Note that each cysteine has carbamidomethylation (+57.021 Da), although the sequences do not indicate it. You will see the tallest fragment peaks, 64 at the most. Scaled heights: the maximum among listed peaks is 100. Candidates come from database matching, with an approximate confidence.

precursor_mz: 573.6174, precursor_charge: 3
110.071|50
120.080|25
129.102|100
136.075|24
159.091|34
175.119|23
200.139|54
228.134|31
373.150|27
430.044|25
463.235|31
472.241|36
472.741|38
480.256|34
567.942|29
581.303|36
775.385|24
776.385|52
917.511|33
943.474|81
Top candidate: KFDAWQPAGHTGTFR
Confidence: 90%
Modified residues: none
Formula: C79H111N23O21
Calculated mass: 1717.8325 Da
Precursor mass error: -1.2 ppm
Share of listed intensity explained: 59%
Backbone bonds with an ion: 5 of 14
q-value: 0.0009
Observed mass: 1717.830 Da
Peak assignments:
110.071|50 H immonium
120.080|25 F immonium
129.102|100 ?
136.075|24 ?
159.091|34 W immonium
175.119|23 y1
200.139|54 ?
228.134|31 ?
373.150|27 int. DAW
430.044|25 ?
463.235|31 y4-17
472.241|36 y9(2+)
472.741|38 y9(2+) iso1
480.256|34 y4
567.942|29 precursor-17(3+)
581.303|36 y5
775.385|24 y7
776.385|52 ?
917.511|33 ?
943.474|81 y9

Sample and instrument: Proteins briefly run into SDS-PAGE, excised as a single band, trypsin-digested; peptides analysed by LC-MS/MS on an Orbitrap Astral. Recorded for this sample: material: biological traces on historical clothing; extract: SDS-PAGE single band, trypsin digest. The enzyme used for digestion was trypsin. Instrument: Orbitrap Astral.